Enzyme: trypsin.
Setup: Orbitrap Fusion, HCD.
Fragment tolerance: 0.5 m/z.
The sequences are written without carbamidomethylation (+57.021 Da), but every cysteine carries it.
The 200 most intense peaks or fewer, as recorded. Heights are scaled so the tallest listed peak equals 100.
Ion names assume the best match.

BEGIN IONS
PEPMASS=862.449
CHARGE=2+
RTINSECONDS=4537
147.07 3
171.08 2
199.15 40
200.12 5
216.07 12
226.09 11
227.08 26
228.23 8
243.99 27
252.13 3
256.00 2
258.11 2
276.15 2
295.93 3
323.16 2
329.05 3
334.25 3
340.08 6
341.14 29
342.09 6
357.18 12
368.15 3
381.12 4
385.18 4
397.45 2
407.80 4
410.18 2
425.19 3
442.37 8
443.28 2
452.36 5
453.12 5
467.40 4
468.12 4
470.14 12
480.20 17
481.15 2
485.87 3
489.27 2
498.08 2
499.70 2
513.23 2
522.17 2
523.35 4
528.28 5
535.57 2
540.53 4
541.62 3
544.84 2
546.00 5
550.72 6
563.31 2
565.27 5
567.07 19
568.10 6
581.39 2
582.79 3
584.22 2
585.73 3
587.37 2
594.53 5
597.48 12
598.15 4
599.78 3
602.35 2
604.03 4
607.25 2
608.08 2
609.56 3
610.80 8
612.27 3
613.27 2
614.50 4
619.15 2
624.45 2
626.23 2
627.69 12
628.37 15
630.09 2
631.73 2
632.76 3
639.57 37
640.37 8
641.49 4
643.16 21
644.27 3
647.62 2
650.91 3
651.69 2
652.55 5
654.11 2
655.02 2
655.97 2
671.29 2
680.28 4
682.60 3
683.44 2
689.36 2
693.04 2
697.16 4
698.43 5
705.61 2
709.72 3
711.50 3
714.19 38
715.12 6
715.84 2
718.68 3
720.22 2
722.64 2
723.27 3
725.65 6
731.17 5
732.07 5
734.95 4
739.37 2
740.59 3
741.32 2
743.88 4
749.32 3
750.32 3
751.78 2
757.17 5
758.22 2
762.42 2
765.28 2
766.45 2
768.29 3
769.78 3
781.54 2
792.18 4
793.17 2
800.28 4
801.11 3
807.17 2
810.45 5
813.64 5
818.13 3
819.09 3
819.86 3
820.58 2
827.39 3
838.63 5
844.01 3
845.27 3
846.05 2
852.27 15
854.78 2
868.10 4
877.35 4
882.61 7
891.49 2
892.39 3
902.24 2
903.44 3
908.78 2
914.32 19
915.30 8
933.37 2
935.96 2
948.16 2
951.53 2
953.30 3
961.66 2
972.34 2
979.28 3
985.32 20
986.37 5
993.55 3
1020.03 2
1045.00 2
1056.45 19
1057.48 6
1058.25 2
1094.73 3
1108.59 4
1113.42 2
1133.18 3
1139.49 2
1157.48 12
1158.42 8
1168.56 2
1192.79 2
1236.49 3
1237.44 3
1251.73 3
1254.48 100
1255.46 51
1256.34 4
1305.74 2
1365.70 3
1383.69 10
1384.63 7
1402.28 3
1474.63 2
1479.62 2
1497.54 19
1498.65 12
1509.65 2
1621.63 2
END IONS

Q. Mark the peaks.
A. y1+ +K at 147.07, y2+ +E at 276.15, y4+ +GF at 480.20, y5+ +Y at 643.16, y6+ +A at 714.19, y7+ +I at 827.39, y8+ +S at 914.32, y9+ +A at 985.32, y10+ +A at 1056.45, y11+ +T at 1157.48, y12+ +P at 1254.48, y12++ at 627.69, y13+ +E at 1383.69, y14+ +N at 1497.54, b2+ +II at 227.08, b3+ +N at 341.14, b4+ +E at 470.14, b5+ +P at 567.07, y6-NH3+ at 697.16, y12-H2O+ at 1236.49, y14-H2O+ at 1479.62, b3-H2O+ at 323.16, b4-NH3+ at 453.12, a2+ at 199.15, y4+ 13C at 481.15, b5+ 13C at 568.10, y5+ 13C at 644.27, y6+ 13C at 715.12, y8+ 13C at 915.30, y9+ 13C at 986.37, y10+ 13C at 1057.48, y11+ 13C at 1158.42, y12+ 13C at 1255.46, y13+ 13C at 1384.63, y14+ 13C at 1498.65

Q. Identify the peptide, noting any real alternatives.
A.
1. IINEPTAASIAYGFEK - 99%

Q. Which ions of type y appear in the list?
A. y1, y2, y4, y5, y6, y7, y8, y9, y10, y11, y12, y13 and y14.

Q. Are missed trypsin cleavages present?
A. The peptide contains none.